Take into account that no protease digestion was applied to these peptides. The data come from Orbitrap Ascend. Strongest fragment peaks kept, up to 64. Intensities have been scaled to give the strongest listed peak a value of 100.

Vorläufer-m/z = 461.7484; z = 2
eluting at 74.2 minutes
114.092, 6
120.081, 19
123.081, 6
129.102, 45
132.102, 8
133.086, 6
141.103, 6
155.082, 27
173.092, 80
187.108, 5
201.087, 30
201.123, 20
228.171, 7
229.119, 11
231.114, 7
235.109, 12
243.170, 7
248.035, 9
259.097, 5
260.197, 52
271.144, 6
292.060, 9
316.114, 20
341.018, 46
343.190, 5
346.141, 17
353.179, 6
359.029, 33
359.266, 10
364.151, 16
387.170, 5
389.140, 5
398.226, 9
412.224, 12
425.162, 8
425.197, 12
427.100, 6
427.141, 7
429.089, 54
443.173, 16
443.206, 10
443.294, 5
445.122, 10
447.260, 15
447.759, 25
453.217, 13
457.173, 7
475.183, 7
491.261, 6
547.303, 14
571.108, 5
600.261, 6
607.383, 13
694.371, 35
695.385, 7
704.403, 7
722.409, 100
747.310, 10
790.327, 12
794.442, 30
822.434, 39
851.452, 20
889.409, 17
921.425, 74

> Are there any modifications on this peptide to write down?
No, none.

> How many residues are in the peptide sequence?
8 residues long.

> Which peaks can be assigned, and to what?
132.102 [y1 +I], 260.197 [y2 +K], 359.266 [y3 +V], 607.383 [y5 +FT], 722.409 [y6 +D], 851.452 [y7 +E], 201.087 [b2 +AE], 316.114 [b3 +D], 114.092 [y1-H2O], 243.170 [y2-NH3], 704.403 [y6-H2O], 173.092 [a2], 346.141 [int DFT-H2O], 364.151 [int DFT], 120.081 [imm. F]

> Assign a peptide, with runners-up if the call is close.
- AEDFTVKI, 0.99

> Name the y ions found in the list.
y1, y2, y3, y5, y6 and y7.